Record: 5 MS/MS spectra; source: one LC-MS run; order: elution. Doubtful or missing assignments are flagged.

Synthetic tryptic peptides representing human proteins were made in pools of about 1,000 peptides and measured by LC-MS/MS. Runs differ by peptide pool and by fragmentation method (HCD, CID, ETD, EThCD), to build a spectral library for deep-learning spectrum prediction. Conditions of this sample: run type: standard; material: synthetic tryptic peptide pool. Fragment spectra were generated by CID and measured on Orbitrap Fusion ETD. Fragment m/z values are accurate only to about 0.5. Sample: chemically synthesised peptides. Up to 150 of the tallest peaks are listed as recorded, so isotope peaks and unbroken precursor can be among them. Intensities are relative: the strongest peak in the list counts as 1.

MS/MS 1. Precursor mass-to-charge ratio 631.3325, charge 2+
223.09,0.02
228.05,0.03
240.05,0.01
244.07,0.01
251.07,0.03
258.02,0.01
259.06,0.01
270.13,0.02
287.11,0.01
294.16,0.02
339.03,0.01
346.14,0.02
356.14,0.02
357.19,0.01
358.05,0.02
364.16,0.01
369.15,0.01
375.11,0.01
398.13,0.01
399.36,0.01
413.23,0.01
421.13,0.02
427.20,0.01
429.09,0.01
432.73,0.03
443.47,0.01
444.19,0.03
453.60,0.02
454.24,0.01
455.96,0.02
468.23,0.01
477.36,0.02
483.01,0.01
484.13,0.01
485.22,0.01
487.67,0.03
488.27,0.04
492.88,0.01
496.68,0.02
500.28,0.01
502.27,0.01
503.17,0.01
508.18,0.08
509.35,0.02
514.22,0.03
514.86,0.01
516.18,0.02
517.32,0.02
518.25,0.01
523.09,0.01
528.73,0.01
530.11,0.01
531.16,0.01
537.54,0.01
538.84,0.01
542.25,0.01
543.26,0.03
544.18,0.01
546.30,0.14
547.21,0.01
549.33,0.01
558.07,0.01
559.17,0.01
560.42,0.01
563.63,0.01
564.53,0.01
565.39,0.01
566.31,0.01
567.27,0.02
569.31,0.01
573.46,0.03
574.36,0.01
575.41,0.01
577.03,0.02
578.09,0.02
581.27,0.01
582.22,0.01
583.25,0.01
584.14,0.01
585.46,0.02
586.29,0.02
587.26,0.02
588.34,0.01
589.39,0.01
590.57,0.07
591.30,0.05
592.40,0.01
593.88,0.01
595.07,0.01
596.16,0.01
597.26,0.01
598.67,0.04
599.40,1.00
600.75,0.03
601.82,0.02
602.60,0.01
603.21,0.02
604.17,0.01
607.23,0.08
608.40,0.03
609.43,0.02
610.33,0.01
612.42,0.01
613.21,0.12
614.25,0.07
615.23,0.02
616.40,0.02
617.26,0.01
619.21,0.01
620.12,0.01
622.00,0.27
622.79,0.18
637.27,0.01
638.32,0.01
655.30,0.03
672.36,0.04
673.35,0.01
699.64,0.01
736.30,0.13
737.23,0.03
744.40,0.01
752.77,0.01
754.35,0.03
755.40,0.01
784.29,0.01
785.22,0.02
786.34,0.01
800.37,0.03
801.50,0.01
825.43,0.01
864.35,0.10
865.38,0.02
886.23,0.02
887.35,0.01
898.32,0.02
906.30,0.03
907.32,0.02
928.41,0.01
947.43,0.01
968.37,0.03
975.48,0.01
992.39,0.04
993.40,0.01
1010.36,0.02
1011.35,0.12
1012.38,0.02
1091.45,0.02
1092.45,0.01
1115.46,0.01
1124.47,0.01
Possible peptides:
  [Acetyl]-QVQKEVSVM[Oxidation]R - 85%
Formula: C52H92N16O18S; Theoretical neutral mass: 1260.6496 Da; Intensity explained: 21%; Cleavages seen: 6 of 9
Peak labels: 432.73 (y7^2); 546.30 (y9^2); 607.23 (y5); 608.40 (y5 isotope); 622.00 (precursor-18^2); 655.30 (b5); 736.30 (y6); 754.35 (b6); 755.40 (b6 isotope); 864.35 (y7); 865.38 (y7 isotope); 992.39 (y8); 993.40 (y8 isotope); 1091.45 (y9); 1092.45 (y9 isotope)

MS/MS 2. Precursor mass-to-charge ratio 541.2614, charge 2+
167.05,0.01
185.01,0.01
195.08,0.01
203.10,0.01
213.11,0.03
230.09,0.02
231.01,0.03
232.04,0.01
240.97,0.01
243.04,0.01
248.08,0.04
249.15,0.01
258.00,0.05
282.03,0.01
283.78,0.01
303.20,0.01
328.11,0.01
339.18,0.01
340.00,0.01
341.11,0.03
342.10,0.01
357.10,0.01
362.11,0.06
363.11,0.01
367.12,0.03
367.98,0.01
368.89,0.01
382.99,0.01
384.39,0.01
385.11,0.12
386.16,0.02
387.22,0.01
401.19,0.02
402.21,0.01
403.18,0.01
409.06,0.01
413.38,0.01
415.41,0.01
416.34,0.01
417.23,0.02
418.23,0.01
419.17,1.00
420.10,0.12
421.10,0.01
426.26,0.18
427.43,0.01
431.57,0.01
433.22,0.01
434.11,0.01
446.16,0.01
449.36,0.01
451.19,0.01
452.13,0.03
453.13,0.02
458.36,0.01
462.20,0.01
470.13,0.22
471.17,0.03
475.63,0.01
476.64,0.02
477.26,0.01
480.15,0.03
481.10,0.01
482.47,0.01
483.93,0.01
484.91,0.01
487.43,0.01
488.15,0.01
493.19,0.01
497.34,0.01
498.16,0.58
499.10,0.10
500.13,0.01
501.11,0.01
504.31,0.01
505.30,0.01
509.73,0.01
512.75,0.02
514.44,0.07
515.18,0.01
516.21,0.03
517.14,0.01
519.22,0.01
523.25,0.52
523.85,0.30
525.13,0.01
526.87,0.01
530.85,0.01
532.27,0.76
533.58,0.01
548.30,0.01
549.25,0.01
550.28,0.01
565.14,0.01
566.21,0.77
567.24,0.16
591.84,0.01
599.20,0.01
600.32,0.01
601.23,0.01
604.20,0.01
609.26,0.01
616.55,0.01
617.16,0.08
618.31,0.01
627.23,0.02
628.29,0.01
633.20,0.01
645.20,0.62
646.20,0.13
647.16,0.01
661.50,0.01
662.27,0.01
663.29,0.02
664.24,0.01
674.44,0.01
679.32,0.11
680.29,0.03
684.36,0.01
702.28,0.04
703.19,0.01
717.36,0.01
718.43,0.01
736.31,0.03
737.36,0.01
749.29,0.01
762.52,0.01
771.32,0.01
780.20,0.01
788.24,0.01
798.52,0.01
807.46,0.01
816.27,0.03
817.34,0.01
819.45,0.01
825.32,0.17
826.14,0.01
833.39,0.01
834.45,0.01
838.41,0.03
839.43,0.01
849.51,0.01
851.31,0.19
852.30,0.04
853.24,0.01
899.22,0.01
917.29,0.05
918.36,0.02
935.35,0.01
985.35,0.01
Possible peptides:
  ETN[Deamidated]GLFGNTK - 98%
Formula: C46H72N12O18; Theoretical neutral mass: 1080.5088 Da; Intensity explained: 67%; Cleavages seen: 7 of 9
Peak labels: 213.11 (b2-18); 230.09 (y2-18); 231.01 (b2); 248.08 (y2); 362.11 (y3); 363.11 (y3 isotope); 385.11 (b4-18); 386.16 (b4-18 isotope); 417.23 (y8-18^2); 419.17 (y4); 420.10 (y4 isotope); 426.26 (y8^2); 498.16 (b5-18); 516.21 (b5); 517.14 (b5 isotope); 532.27 (precursor-18^2); 566.21 (y5); 567.24 (y5 isotope); 645.20 (b6-18); 679.32 (y6); 680.29 (y6 isotope); 702.28 (b7-18); 736.31 (y7); 737.36 (y7 isotope); 816.27 (b8-18); 817.34 (b8-18 isotope); 851.31 (y8); 852.30 (y8 isotope); 917.29 (b9-18)

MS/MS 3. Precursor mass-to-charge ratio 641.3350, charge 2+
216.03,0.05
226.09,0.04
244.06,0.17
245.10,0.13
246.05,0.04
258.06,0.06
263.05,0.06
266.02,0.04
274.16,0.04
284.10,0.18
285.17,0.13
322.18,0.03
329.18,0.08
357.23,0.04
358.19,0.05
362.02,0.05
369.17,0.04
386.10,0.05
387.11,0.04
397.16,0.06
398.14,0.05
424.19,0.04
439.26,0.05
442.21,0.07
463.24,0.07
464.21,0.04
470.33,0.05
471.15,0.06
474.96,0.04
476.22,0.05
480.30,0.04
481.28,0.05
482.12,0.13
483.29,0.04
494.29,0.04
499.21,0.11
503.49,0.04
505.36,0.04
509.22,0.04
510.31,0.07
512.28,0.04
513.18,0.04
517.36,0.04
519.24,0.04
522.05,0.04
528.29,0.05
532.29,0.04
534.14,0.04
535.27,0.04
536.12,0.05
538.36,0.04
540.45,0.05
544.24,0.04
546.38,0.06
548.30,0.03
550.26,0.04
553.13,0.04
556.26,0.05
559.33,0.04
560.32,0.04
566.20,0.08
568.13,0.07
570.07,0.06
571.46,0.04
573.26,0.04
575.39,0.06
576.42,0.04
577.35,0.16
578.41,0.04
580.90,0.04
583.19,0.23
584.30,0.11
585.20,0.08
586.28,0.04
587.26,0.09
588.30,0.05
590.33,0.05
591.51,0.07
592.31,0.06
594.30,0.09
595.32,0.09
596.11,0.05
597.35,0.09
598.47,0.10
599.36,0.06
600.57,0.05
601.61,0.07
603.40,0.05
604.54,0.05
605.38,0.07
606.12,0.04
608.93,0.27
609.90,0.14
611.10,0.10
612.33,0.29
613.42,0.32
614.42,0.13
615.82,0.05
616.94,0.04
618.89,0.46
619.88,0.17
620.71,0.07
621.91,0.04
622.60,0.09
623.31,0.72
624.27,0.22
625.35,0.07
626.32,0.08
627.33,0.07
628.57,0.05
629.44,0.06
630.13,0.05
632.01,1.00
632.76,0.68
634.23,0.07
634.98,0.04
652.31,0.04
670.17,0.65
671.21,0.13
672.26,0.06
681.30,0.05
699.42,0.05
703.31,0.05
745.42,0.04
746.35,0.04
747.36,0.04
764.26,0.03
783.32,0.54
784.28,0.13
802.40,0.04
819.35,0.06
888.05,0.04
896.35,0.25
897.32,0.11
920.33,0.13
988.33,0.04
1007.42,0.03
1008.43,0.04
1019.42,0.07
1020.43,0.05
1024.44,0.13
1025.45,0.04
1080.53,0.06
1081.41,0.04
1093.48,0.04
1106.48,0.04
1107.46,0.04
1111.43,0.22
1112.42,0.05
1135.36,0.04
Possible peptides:
  [Acetyl]-KSQLLSTC[Carbamidomethyl]FR - 85%
Formula: C55H92N16O17S; Theoretical neutral mass: 1280.6547 Da; Intensity explained: 34%; Cleavages seen: 9 of 9
Peak labels: 258.06 (b2); 322.18 (y2); 358.19 (a3); 369.17 (b3-17); 386.10 (b3); 482.12 (y3); 483.29 (y3 isotope); 499.21 (b4); 566.20 (y4-17); 583.19 (y4); 584.30 (y4 isotope); 594.30 (b5-18); 595.32 (b5-17); 612.33 (b5); 632.01 (precursor-18^2); 670.17 (y5); 671.21 (y5 isotope); 681.30 (b6-18); 783.32 (y6); 784.28 (y6 isotope); 896.35 (y7); 897.32 (y7 isotope); 1007.42 (y8-17); 1024.44 (y8); 1025.45 (y8 isotope); 1093.48 (y9-18); 1107.46 (b9); 1111.43 (y9); 1112.42 (y9 isotope)

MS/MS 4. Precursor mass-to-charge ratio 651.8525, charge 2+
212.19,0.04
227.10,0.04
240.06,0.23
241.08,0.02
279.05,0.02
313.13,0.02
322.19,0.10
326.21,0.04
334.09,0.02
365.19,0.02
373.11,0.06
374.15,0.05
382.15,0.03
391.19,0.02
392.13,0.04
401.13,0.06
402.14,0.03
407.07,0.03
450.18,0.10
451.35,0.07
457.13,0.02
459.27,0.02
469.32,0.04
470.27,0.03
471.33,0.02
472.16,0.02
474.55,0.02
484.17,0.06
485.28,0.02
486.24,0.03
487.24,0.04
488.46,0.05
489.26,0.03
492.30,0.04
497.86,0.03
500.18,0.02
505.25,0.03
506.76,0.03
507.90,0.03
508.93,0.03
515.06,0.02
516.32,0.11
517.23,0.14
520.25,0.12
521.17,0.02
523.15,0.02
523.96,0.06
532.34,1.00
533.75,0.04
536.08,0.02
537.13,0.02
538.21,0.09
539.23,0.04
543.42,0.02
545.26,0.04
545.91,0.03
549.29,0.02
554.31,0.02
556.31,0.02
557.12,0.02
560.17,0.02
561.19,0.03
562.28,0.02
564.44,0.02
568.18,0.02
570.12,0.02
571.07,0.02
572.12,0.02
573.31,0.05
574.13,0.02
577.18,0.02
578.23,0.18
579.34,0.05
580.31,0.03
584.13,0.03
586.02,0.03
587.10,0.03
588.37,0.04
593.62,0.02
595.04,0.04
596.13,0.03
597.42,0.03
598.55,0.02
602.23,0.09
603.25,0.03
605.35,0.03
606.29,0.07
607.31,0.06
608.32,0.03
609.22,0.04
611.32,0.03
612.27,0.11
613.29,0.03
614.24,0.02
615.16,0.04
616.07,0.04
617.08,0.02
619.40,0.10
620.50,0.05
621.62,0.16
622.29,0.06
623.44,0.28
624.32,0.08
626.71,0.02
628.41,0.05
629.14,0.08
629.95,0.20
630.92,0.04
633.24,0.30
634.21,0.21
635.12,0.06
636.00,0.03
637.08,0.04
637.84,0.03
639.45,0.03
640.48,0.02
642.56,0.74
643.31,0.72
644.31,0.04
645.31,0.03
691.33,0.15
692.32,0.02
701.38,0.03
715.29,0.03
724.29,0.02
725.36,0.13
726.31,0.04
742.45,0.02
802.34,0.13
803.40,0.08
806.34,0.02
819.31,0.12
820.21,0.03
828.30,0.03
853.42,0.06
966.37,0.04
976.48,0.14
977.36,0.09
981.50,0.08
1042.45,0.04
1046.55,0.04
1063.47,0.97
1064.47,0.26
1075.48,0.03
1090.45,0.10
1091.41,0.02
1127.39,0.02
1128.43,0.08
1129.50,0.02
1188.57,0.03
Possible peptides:
  [Delta:H(2)C(2)]-VNPFQLQQFR - 70%
Peak labels: 240.06 (b2); 322.19 (y2); 450.18 (y3); 484.17 (b4); 485.28 (b4 isotope); 532.34 (y8^2); 561.19 (y4-17); 578.23 (y4); 579.34 (y4 isotope); 612.27 (b5); 613.29 (b5 isotope); 642.56 (precursor-18^2); 691.33 (y5); 692.32 (y5 isotope); 725.36 (b6); 726.31 (b6 isotope); 802.34 (y6-17); 803.40 (y6-17 isotope); 819.31 (y6); 820.21 (y6 isotope); 853.42 (b7); 966.37 (y7); 981.50 (b8); 1063.47 (y8); 1064.47 (y8 isotope); 1128.43 (b9); 1129.50 (b9 isotope)

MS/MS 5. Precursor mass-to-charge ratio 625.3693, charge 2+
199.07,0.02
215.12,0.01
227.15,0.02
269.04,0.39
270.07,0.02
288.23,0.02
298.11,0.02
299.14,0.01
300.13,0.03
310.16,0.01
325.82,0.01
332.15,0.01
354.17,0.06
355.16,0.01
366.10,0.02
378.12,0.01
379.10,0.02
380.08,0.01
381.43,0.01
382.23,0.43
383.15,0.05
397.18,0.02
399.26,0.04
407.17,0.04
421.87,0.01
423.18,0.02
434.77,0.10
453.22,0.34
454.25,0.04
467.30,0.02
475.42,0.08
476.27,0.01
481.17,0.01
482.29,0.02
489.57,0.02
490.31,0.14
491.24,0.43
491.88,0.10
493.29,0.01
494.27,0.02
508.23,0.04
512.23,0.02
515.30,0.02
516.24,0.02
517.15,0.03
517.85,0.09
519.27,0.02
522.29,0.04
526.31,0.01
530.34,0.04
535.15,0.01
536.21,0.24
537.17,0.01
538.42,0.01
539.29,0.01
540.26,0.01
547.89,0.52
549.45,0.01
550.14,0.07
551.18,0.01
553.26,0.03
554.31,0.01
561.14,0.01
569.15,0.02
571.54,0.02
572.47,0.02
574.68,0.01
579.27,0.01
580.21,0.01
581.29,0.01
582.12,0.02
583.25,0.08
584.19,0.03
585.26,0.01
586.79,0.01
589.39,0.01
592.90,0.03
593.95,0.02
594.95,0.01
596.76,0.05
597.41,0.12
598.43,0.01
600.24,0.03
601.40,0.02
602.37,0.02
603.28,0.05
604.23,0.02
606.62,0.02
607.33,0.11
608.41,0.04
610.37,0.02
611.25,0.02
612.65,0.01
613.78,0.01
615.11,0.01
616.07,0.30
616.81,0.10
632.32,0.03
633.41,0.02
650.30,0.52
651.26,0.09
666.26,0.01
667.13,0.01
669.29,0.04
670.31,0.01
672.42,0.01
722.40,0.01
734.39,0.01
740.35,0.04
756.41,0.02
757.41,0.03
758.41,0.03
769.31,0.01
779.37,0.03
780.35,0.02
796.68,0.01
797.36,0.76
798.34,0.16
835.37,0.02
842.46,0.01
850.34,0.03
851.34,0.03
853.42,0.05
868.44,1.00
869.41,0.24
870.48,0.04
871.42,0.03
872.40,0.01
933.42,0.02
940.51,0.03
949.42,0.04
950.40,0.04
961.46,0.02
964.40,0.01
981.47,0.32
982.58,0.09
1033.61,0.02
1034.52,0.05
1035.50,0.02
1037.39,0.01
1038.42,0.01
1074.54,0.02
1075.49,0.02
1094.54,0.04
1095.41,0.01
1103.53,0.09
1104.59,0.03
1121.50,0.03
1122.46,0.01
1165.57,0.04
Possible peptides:
  [Acetyl]-IIIAFPRSYK - 85%
Formula: C61H96N14O14; Theoretical neutral mass: 1248.7230 Da; Intensity explained: 69%; Cleavages seen: 9 of 9
Peak labels: 269.04 (b2); 354.17 (a3); 379.10 (y3-18); 382.23 (b3); 383.15 (b3 isotope); 434.77 (y7^2); 453.22 (b4); 454.25 (b4 isotope); 491.24 (y8^2); 536.21 (y4-17); 537.17 (y4-17 isotope); 547.89 (y9^2); 553.26 (y4); 554.31 (y4 isotope); 583.25 (b5-17); 584.19 (b5-17 isotope); 600.24 (b5); 616.07 (precursor-18^2); 632.32 (y5-18); 650.30 (y5); 651.26 (y5 isotope); 779.37 (y6-18); 797.36 (y6); 798.34 (y6 isotope); 850.34 (y7-18); 853.42 (b7); 868.44 (y7); 869.41 (y7 isotope); 940.51 (b8); 981.47 (y8); 982.58 (y8 isotope); 1094.54 (y9); 1095.41 (y9 isotope); 1103.53 (b9); 1104.59 (b9 isotope)